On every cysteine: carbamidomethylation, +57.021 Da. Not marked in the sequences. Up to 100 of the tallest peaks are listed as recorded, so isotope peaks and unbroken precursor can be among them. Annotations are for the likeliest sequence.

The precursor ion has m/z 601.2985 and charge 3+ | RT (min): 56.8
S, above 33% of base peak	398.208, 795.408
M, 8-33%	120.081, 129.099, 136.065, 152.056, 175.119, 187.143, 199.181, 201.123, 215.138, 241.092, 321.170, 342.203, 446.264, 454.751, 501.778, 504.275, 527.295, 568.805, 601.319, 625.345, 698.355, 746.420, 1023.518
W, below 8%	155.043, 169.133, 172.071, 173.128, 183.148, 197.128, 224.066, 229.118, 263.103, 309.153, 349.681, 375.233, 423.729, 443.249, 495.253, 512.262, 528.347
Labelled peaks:
- y(1) +R, 175.119
- y(3) +SL, 375.233
- y(4) +E, 504.275
- y(5)++ +H, 321.170
- y(6) +G, 698.355
- y(6)++, 349.681
- y(7) +P, 795.408
- y(7)++, 398.208
- y(8)++ +L, 454.751
- y(9) +D, 1023.518
- y(9)++, 512.262
- y(10)++ +I, 568.805
- y(11)++ +L, 625.345
- b(2) +GN, 172.071
- b(2)-NH3, 155.043
- b(3)-H3PO4, 241.092
- internal SL-CO, 173.128
- internal LT-CO, 187.143
- internal LT-H2O, 197.128
- internal SL, 201.123
- internal LT, 215.138
- internal ID, 229.118
- internal LID, 342.203
- internal TLID, 443.249
Match: GNS(ph)LTLIDLPGHESLR
Conf.: more likely than not
Alternative assignments: GNSLT(ph)LIDLPGHESLR (less likely)
The doubt is over which residue is modified.
From protein: Signal recognition particle receptor subunit beta (SRPRB, Q9Y5M8)
Residues: 110-125

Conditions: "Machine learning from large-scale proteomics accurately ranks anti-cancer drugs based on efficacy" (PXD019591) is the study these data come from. Source organism: Homo sapiens. Experimental condition: material: cancer cell line. The proteins were cleaved with trypsin. Spectrometer: Q Exactive Plus.